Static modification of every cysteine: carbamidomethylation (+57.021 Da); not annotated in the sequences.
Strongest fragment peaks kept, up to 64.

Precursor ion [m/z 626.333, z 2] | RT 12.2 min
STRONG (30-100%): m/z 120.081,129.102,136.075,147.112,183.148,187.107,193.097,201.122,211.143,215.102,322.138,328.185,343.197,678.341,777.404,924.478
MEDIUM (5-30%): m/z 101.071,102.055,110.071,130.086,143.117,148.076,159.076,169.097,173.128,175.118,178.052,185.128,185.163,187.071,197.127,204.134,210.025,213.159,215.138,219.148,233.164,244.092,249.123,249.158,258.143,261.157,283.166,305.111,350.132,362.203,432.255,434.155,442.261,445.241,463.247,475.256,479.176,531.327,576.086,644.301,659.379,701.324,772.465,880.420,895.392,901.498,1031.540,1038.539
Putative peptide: DVLFVSQTGTGK - very strong
PTMs: none | Chemical formula: C55H90N14O19 | Calculated monoisotopic mass: 1250.6507 Da | Backbone bonds with an ion: 8 of 11 | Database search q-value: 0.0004 | Taxon: Dictyostelium discoideum | Measured neutral mass: 1250.651 Da | Stretches of unproven order: D1-V2, S6-Q7, G9-T10
Peaks accounted for: y1+ at 147.112, y2+ at 204.134, y4+ at 362.203, y5+ at 463.247, y7+ at 678.341, y8+ at 777.404, y9+ at 924.478, b2+ at 215.102, b3+ at 328.185, b4+ at 475.256, y1-H2O+ at 129.102, y1-NH3+ at 130.086, y5-H2O+ at 445.241, a2+ at 187.107, immonium Q at 101.071, immonium F at 120.081

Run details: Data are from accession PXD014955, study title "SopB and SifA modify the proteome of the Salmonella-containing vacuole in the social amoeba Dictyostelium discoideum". Species in the dataset: Dictyostelium discoideum and Salmonella enterica subsp. enterica serovar Typhimurium str. 14028S. Experimental condition: fraction: gel slice 3. Digestion: trypsin. Mass spectrometer Q Exactive, fragmentation HCD.